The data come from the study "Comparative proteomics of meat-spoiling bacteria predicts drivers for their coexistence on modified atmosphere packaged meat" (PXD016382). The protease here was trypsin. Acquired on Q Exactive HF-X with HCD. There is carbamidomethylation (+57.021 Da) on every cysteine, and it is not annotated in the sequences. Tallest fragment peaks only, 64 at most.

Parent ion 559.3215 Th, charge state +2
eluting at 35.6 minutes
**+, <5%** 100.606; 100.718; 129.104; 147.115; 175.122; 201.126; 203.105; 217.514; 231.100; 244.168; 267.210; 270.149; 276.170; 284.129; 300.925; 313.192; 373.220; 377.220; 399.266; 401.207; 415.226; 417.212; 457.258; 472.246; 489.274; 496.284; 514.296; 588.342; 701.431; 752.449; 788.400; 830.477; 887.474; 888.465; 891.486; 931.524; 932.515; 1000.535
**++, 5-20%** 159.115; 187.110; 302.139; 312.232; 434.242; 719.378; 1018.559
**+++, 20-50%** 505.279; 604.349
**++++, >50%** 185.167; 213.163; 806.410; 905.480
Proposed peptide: VIVSDVAGTTR (0.99)
Mods: none | Formula: C47H84N14O17 | Calculated mass: 1116.6139 Da | Matched intensity: 88% | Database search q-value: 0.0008 | Species: Carnobacterium divergens | Precursor neutral mass: 1116.628 Da | Stretches of unproven order: none
Fragment assignments: 175.122 is y1, 185.167 is a2, 203.105 is int. TT, 213.163 is b2, 276.170 is y2, 284.129 is int. VSD-H2O, 302.139 is int. VSD, 312.232 is b3, 377.220 is y3, 399.266 is b4, 401.207 is int. VSDV, 415.226 is int. IVSD, 417.212 is y4-NH3, 434.242 is y4, 496.284 is b5-H2O, 505.279 is y5, 514.296 is b5, 604.349 is y6, 719.378 is y7, 788.400 is y8-H2O, 806.410 is y8, 887.474 is y9-H2O, 905.480 is y9, 1018.559 is y10
Likely co-fragmented peptide: VSTELVTGSPK/2 at m/z 559.32, with 147.115 is y1, 187.110 is b2, 244.168 is y2, 489.274 is y5, 588.342 is y6, 701.431 is y7, 830.477 is y8, 931.524 is y9